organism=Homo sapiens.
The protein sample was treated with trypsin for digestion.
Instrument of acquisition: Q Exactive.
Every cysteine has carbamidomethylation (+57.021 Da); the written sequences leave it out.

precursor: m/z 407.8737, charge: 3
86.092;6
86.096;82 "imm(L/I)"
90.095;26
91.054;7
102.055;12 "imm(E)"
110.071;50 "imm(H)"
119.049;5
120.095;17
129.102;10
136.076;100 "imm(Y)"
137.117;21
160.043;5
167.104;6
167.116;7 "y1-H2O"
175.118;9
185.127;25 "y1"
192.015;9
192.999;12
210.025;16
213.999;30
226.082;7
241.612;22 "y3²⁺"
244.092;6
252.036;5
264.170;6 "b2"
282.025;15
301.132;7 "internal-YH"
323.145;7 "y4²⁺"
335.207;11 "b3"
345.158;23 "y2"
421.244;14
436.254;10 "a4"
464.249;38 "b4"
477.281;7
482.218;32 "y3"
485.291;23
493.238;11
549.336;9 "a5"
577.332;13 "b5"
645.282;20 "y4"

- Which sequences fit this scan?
  - R(+10)PAEIYHCR(+10) - 0.99

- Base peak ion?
  m/z 136.076 corresponds to imm(Y), i.e. the immonium ion of tyrosine.

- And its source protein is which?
  Large ribosomal subunit protein uL22m (MRPL22, Q9NWU5), residues 63 to 71.

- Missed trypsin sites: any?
  No missed cleavages.

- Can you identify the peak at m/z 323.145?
  The peak at m/z 323.145 is assigned to y4²⁺, which represents the last 4 residues (YHCR), charge 2+.